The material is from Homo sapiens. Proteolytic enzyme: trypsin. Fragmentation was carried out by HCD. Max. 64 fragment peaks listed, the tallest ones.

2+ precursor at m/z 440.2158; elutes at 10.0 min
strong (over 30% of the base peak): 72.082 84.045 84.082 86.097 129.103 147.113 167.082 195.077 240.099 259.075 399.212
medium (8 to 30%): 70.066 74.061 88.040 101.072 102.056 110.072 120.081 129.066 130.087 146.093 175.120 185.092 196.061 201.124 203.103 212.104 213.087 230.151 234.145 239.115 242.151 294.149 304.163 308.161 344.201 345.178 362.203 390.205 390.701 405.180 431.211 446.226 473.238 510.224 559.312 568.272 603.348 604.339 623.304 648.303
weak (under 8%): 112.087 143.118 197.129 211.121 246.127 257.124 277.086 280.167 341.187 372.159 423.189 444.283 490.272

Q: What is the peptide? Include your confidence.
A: QQLSEM[Oxidation]K (prob. 99%)

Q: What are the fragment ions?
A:
- 84.045: imm. E-H2O
- 84.082: imm. K-NH3
- 86.097: imm. L/I
- 101.072: a_1
- 102.056: imm. E
- 129.103: y_1-H2O
- 130.087: y_1-NH3
- 147.113: y_1
- 230.151: y_2-CH4SO
- 239.115: b_2-H2O
- 240.099: b_2-NH3
- 257.124: b_2
- 294.149: y_2
- 405.180: y_3-H2O
- 423.189: y_3
- 431.211: precursor-H2O(2+)
- 446.226: y_4-CH4SO
- 510.224: y_4
- 559.312: y_5-CH4SO
- 568.272: b_5-H2O
- 623.304: y_5

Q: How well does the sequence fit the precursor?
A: We calculate m/z 440.2157, so the error is +0.3 ppm.

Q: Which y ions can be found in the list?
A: y1, y2, y3, y4 and y5.

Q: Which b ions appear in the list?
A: b2.